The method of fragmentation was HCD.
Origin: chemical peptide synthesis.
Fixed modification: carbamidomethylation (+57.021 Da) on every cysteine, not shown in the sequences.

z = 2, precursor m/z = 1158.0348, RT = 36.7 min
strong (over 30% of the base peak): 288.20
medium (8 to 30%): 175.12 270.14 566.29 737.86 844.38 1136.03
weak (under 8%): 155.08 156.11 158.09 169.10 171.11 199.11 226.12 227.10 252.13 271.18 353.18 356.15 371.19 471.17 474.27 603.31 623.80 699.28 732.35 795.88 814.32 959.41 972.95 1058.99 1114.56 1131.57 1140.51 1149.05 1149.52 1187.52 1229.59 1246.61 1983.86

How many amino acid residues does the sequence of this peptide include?
A total of 21 residues.

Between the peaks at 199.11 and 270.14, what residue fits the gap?
Gap: 71.03 | Match: alanine (A) | Residue mass: 71.04

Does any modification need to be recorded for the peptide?
None to report.

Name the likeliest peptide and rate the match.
{"TPATPEEDLDDATAREEADLR": "99%"}

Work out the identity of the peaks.
ion	m/z
y1-NH3	158.09
int PA	169.10
a2	171.11
y1	175.12
b2	199.11
int PE	227.10
b3-H2O	252.13
b3	270.14
y2-NH3	271.18
y2	288.20
b4-H2O	353.18
int PEE	356.15
b4	371.19
int PEED	471.17
y4	474.27
y10(2+)	566.29
y5	603.31
y11(2+)	623.80
int PEEDLD	699.28
y6	732.35
y13(2+)	737.86
y17(2+)	972.95
y19(2+)	1058.99
y10-NH3	1114.56
y10	1131.57
parent-H2O(2+)	1149.05
parent-NH3(2+)	1149.52
y11-NH3	1229.59
y11	1246.61

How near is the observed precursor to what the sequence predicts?
The calculated m/z is 1158.0353, so the error is -0.4 ppm.